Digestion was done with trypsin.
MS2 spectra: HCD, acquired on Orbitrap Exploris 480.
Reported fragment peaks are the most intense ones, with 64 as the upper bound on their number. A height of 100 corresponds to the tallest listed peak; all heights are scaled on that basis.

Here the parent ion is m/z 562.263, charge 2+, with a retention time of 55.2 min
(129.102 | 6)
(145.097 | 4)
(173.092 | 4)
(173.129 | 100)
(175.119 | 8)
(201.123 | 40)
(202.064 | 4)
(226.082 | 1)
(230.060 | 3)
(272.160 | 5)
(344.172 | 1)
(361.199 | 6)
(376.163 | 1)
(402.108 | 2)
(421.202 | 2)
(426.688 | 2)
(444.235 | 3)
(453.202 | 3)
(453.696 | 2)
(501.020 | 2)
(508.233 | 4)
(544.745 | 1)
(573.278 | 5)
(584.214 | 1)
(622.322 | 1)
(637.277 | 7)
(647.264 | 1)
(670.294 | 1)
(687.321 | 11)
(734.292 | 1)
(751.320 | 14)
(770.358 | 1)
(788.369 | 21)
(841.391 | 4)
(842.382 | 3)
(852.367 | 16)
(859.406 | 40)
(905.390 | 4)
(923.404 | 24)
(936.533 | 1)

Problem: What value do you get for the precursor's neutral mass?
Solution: The expression (m/z − 1.00728) × 2 evaluates to 1122.511 Da.

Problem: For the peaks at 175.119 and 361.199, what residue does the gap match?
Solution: The match is tryptophan (W): gap 186.080, residue mass 186.079.

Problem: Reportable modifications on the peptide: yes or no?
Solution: Yes, this peptide has oxidation on M7.

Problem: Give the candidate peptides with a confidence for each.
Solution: SLATNEM(ox)WR (confident)

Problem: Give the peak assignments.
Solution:
y1+	175.119
y2+	361.199
y3+	508.233
y4+	637.277
y5+	751.320
y5++	376.163
y6+	852.367
y6++	426.688
y7+	923.404
b2+	201.123
b3+	272.160
y2-NH3+	344.172
y3-CH4SO+	444.235
y4-CH4SO+	573.278
y5-CH4SO+	687.321
y5-NH3+	734.292
y6-CH4SO+	788.369
y7-CH4SO+	859.406
y7-H2O+	905.390
y7-H2O++	453.202
y7-NH3++	453.696
a2+	173.129
int(AT-CO)	145.097
int(AT)	173.092